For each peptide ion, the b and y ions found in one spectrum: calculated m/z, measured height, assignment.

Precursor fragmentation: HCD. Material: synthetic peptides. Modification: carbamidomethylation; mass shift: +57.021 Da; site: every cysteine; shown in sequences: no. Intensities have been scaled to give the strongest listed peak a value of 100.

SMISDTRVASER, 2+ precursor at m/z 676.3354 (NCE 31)
175.119	40	y1
219.080	18	b2
304.162	4	y2
332.164	4	b3
391.194	2	y3
409.728	100	y7++
419.196	1	b4
462.231	4	y4
467.241	4	y8++
510.757	3	y9++
534.223	2	b5
561.299	6	y5
567.299	6	y10++
791.372	3	b7
933.475	2	y8
961.477	2	b9
1020.507	2	y9
1048.509	2	b10
1177.552	16	b11

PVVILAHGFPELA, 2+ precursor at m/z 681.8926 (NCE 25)
197.128	35	b2
203.139	27	y2
296.197	24	b3
332.182	1	y3
409.281	12	b4
429.234	93	y4
467.779	10	b9++
516.305	5	b10++
522.365	6	b5
576.303	2	y5
580.827	97	b11++
593.402	6	b6
633.324	3	y6
637.369	58	b12++
730.461	6	b7
770.383	6	y7
787.482	4	b8
841.420	10	y8
934.551	100	b9
954.504	12	y9
1067.588	15	y10
1160.646	43	b11
1166.657	25	y11
1265.725	2	y12
1273.730	1	b12

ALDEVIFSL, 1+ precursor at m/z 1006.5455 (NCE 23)
219.134	2	y2
300.155	3	b3
366.202	3	y3
429.198	17	b4
479.286	9	y4
528.266	100	b5
578.355	3	y5
641.350	82	b6
788.419	45	b7
875.451	24	b8

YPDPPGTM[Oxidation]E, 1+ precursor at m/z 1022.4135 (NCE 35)
261.123	7	b2
295.096	4	y2
376.150	7	b3
473.203	5	b4
550.218	22	y5
570.256	4	b5
627.277	3	b6
647.271	100	y6
728.325	5	b7
762.297	3	y7

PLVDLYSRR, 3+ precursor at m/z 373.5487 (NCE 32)
175.119	29	y1
209.630	1	y3++
211.144	12	b2
291.161	5	y4++
331.220	1	y2
347.703	100	y5++
405.217	23	y6++
418.252	6	y3
425.239	4	b4
454.751	69	y7++
511.293	75	y8++
581.315	8	y4
694.399	4	y5
809.426	6	y6
908.495	1	y7